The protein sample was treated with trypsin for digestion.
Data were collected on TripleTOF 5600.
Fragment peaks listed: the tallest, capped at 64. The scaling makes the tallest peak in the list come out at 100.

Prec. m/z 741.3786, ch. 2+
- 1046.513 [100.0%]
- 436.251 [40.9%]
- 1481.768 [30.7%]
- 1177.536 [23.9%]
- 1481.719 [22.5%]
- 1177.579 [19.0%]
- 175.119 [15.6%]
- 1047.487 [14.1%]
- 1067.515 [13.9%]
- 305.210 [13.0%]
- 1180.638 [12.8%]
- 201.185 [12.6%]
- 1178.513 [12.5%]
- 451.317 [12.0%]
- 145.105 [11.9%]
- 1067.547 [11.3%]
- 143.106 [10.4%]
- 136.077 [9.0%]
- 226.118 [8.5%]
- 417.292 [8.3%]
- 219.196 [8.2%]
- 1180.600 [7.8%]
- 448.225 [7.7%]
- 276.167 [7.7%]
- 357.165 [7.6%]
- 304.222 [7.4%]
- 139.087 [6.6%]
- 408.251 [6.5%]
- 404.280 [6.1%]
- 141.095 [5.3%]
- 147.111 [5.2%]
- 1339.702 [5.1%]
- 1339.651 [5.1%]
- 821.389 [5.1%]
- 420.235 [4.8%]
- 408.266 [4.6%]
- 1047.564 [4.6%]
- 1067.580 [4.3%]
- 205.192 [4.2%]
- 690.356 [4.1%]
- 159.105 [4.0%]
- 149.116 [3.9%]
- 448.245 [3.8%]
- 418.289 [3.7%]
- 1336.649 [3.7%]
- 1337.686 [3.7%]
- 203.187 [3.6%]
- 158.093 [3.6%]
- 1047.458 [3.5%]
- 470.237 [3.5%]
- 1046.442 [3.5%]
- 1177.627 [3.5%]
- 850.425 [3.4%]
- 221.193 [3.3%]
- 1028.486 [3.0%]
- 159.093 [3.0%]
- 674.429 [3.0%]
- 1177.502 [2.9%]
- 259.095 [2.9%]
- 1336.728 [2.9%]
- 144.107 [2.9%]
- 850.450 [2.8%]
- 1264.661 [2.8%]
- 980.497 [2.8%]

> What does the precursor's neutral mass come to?
The value is 1480.743 Da, the product of (m/z − 1.00728) and 2.

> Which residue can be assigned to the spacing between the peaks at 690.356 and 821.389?
With a residue mass of 131.040, methionine (M) matches the gap of 131.033.

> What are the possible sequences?
  [+304.2054]-MPQMIESWR - 99%

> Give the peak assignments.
[(158.093, "y_1-NH3"), (159.093, "imm(W)"), (175.119, "y_1"), (305.210, "cleaved tag"), (408.251, "a_1"), (436.251, "b_1"), (448.225, "y_3"), (690.356, "y_5"), (821.389, "y_6"), (1028.486, "y_8-H2O"), (1046.513, "y_8")]

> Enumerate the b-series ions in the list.
b1.

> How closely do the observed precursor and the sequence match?
Error in ppm: -3.2 (calculated m/z 741.3809).

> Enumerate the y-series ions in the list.
y1, y3, y5, y6 and y8.